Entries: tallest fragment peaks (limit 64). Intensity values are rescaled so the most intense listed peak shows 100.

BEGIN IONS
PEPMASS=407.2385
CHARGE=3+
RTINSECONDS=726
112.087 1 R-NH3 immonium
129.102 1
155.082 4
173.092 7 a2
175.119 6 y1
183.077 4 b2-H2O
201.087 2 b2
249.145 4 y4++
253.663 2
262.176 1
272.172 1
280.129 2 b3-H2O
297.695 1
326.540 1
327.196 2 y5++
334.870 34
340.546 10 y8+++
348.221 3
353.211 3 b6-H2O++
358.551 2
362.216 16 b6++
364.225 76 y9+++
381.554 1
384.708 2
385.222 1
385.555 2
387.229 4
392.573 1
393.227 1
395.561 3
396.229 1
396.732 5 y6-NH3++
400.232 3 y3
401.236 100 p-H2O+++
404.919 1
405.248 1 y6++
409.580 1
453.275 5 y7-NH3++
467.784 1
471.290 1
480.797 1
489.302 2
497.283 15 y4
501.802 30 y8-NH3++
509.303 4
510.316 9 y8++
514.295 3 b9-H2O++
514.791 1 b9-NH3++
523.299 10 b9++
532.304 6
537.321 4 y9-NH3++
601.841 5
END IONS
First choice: EAPLRRPPQR [0.99]
Modifications: none; Elemental formula: C52H90N20O14; Calculated mass: 1218.6945 Da; Mass error: -0.7 ppm; Explained intensity: 78%; Precursor neutral mass: 1218.694 Da; Residues whose order the peaks leave open: P3-L4, P8-Q9

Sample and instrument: Sample details: run type: standard. Dissociation method: HCD. The sample consists of synthetic peptides.